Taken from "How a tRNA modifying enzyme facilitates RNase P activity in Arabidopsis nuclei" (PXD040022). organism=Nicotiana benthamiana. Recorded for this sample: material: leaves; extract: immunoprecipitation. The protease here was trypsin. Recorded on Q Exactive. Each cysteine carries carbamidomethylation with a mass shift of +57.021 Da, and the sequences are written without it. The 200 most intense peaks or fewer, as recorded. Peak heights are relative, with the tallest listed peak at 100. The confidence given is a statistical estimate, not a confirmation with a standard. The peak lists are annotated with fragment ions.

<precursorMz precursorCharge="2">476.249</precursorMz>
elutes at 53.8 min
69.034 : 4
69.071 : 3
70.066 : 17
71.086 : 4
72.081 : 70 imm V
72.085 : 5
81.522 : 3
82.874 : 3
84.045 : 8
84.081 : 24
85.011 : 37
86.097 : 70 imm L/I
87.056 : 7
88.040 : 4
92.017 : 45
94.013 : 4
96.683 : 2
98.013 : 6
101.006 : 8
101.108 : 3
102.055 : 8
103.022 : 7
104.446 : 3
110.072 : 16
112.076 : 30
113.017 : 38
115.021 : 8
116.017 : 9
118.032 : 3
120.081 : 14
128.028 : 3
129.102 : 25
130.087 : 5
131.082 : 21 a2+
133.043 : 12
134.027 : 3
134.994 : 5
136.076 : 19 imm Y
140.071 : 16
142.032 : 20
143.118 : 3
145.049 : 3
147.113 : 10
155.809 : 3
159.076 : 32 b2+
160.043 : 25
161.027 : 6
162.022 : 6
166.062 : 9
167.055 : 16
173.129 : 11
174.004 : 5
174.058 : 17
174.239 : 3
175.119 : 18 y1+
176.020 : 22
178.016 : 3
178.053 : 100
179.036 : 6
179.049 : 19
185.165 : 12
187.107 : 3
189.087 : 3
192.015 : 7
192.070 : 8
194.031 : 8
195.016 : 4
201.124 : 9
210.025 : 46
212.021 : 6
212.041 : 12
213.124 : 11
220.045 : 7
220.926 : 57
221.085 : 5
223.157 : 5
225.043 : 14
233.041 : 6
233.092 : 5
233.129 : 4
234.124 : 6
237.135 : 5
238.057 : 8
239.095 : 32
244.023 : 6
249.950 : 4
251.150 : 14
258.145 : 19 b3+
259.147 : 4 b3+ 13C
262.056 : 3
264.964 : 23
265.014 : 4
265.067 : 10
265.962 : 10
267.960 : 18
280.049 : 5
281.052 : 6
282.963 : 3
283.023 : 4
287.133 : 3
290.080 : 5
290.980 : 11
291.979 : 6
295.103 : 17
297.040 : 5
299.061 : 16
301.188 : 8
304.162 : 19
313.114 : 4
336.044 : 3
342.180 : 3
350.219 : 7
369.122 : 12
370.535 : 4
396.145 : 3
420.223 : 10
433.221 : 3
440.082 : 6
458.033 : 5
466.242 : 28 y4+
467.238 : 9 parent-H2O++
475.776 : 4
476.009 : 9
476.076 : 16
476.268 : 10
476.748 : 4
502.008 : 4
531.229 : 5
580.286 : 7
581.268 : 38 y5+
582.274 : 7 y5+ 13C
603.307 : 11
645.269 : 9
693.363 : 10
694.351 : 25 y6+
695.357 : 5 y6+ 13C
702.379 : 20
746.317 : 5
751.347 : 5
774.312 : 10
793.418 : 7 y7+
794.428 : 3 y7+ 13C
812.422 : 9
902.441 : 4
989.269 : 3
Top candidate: SAVIN(+0.98)AGYR, 0.70 / other, 0.30